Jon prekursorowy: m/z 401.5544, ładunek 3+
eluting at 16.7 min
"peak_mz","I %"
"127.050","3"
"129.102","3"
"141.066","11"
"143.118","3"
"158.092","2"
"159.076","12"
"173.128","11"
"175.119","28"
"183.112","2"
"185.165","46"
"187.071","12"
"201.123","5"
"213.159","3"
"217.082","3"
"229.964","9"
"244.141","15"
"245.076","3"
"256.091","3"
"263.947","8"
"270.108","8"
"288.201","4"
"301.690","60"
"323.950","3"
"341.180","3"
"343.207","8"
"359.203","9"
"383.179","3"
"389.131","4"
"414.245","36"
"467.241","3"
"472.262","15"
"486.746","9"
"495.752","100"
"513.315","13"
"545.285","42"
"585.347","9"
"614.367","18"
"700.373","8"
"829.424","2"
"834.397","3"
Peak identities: 175.119 = y1 | 301.690 = y5(2+) | 359.203 = y6(2+) | 467.241 = y8(2+) | 495.752 = y9(2+) | 545.285 = y10(2+) | 213.159 = b2 | 158.092 = y1-NH3 | 472.262 = y4-NH3 | 585.347 = y5-NH3 | 700.373 = y6-NH3 | 486.746 = y9-H2O(2+) | 185.165 = a2 | 217.082 = int SE | 245.076 = int ED | 389.131 = int GSED
Leading candidate: IVGSEDLGRTR
Probability correct: 99%
Mods: none; Calculated mass: 1201.6415 Da; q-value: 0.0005; From protein: Dipeptidyl-peptidase 5 (AFUA_2G09030, P0C959); Precursor neutral mass: 1201.641 Da; Specificity: one end was not made by the enzyme; Residues whose order the peaks leave open: S4-E5, L7-T10

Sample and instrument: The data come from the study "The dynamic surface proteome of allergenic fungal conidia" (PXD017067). Protein cleavage by trypsin. Acquired on Q Exactive.